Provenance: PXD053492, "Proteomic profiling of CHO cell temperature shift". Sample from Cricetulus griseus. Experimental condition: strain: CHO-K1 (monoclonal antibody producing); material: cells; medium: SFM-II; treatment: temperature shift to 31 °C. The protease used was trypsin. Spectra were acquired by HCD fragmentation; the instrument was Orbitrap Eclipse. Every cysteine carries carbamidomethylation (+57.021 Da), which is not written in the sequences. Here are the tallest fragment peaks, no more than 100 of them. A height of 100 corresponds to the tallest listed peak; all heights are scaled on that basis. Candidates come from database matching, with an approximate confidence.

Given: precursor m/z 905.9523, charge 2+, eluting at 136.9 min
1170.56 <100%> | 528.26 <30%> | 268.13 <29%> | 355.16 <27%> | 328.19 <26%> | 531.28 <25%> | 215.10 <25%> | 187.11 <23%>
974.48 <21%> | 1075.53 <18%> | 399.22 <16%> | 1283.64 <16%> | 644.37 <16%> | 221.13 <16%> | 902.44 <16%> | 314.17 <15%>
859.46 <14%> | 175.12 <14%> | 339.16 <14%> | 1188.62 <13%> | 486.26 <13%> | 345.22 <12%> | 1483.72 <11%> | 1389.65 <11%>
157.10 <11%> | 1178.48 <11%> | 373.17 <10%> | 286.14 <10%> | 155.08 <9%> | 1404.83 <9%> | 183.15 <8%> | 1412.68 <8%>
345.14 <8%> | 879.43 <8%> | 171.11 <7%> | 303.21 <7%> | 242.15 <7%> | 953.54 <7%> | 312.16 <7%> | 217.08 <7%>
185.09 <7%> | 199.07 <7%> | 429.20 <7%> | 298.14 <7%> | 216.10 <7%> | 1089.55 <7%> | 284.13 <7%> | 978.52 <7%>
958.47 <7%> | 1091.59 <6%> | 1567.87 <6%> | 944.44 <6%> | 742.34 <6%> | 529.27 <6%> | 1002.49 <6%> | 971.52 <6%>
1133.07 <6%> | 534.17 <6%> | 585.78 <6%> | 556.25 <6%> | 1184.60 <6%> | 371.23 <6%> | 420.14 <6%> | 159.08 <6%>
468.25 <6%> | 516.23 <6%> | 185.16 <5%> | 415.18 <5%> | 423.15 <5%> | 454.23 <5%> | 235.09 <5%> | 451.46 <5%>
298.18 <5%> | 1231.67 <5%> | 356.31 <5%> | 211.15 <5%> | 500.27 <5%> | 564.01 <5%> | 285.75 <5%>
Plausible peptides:
* DVLAEIPEQFLSYMR	high, 99%
Mods: none; Molecular formula: C82H127N19O25S; Matched intensity: 38%; Cleavages seen: 7 of 14; Observed mass: 1809.890 Da; Residues the ladder does not order: D1-V2, P7-L11, S12-M14
Labelled peaks: 175.12 [y1], 556.25 [y4], 1170.56 [y9], 585.78 [y9++], 1283.64 [y10], 1412.68 [y11], 1483.72 [y12], 215.10 [b2], 328.19 [b3], 399.22 [b4], 528.26 [b5], 187.11 [a2], 371.23 [a4], 500.27 [a5], 314.17 [int(LAE)], 355.16 [int(PEQ)], 468.25 [int(IPEQ)]
Another precursor seems to contribute: GVESVFDIMEMEDEERNALLQLTDSQIADVAR/4 at m/z 906.68, with 157.10 [b2], 286.14 [b3], 345.22 [y3], 373.17 [b4], 531.28 [y5], 644.37 [y6], 859.46 [y8], 1075.53 [y10], 1188.62 [y11]